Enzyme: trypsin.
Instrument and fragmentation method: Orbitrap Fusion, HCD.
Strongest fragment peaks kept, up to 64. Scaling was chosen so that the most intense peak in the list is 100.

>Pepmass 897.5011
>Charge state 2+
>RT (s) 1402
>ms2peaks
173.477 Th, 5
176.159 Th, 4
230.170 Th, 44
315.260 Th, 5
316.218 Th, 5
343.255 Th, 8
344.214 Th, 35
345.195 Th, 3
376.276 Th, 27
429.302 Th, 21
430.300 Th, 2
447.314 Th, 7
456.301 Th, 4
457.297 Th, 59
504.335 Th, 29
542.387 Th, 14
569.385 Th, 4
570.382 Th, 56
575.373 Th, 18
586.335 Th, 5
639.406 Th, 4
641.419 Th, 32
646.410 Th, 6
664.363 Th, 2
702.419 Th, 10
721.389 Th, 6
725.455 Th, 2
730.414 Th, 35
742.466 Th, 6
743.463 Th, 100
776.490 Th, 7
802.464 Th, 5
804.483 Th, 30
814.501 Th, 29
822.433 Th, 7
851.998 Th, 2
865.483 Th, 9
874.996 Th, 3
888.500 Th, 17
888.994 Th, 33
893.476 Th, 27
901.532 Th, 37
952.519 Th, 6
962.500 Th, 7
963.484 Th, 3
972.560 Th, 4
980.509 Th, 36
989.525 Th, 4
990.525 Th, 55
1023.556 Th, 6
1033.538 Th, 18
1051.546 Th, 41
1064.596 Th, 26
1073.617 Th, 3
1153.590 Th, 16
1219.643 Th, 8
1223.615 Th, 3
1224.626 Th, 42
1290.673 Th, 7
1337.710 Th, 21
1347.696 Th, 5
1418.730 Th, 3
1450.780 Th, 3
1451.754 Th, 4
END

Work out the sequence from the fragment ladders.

Precursor neutral mass is 1792.988 Da (m/z 897.5011, charge state 2+).

Beginning at water plus a proton (19.018), read the y ions from the C-terminus:
y1 376.276: +357.258 = K(+229.16)
y2 504.335: +128.059 = Q
y3 664.363: +160.028 = C(+57.02)
y4 721.389: +57.026 = G
y5 822.433: +101.044 = T
y6 893.476: +71.043 = A
y7 990.525: +97.049 = P
y8 1153.590: +163.065 = Y
y9 1224.626: +71.036 = A
y10 1337.710: +113.084 = L/I
y11 1451.754: +114.044 = N
Mass difference, last y ion to MH+: 342.24 = L/I with the terminal +229.16

Beginning at a proton (1.007), read the b ions from the N-terminus:
b1 343.255: +342.248 = L/I with the terminal +229.16
b2 457.297: +114.042 = N
b3 570.382: +113.085 = L/I
b4 641.419: +71.037 = A
b5 804.483: +163.064 = Y
b6 901.532: +97.049 = P
b8 1073.617: +172.085 = a gap consistent with A + T
b10 1290.673: +217.056 = a gap consistent with C(+57.02) + G
b11 1418.730: +128.057 = Q
From the last b ion to the whole peptide (MH+ - H2O): 357.25 = K(+229.16)

The spectrum is assigned to [+229.1629]-LNIAYPATGC[+57.0215]QK[+229.1629], calculated mass 1792.991 Da. Telling L from I takes more than these masses.

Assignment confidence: 0.99
Explained peaks: whole tag at 230.17 | a1 at 315.26 | b1 at 343.26 | y1 at 376.28 | a2 at 429.30 | b2 at 457.30 | y2 at 504.34 | a3 at 542.39 | b3 at 570.38 | b4 at 641.42 | y3 at 664.36 | y4 at 721.39 | a5 at 776.49 | b5 at 804.48 | y5 at 822.43 | p-H2O++ at 888.50 | p-NH3++ at 888.99 | y6 at 893.48 | b6 at 901.53 | y7 at 990.53 | b8 at 1073.62 | y8 at 1153.59 | y9 at 1224.63 | b10 at 1290.67 | y10 at 1337.71 | b11 at 1418.73 | y11 at 1451.75
Another precursor seems to contribute: [+229.1629]-NILC[+57.0215]YSAPAAGAK[+229.1629]/2 at m/z 897.50, with y2 at 447.31 | y4 at 575.37 | y5 at 646.41 | b4 at 730.41 | y6 at 743.46 | y7 at 814.50 | b6 at 980.51 | b7 at 1051.55 | y9 at 1064.60 | b9 at 1219.64 | b11 at 1347.70